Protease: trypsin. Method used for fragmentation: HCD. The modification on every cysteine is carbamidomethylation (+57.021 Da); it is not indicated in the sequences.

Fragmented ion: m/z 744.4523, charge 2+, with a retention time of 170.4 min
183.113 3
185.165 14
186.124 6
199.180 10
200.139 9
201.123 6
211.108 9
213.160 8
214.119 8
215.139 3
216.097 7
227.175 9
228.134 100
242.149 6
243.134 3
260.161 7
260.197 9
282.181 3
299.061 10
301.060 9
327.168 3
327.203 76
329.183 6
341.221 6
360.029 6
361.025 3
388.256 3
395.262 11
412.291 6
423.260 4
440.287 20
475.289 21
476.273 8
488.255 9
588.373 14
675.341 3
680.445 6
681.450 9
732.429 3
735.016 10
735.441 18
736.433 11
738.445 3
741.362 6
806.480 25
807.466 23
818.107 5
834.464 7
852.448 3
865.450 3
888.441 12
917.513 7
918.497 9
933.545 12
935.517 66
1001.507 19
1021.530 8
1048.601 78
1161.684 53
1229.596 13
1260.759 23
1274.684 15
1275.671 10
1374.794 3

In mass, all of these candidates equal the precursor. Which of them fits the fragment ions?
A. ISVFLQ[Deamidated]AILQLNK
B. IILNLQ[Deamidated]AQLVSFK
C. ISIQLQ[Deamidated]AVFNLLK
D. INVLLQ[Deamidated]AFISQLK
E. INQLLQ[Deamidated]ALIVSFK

Option D: INVLLQ[Deamidated]AFISQLK.

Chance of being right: 99%
Fragment matches:
ion	m/z
y2	260.197
y3	388.256
y4	475.289
y5	588.373
y6	735.441
y7	806.480
y8	935.517
y9	1048.601
y10	1161.684
y11	1260.759
y12	1374.794
b2	228.134
b3	327.203
b4	440.287
y8-H2O	917.513
y8-NH3	918.497
b2-NH3	211.108
b4-NH3	423.260
a2	200.139
a4	412.291
int. IS-H2O	183.113
int. VL-CO	185.165
int. NV-CO	186.124
int. LL-CO	199.180
int. IS	201.123
int. VL	213.160
int. NV	214.119
int. LQ[Deamidated]-CO	215.139
int. SQ	216.097
int. LL	227.175
int. QL	242.149
int. LQ[Deamidated]	243.134
int. ISQ	329.183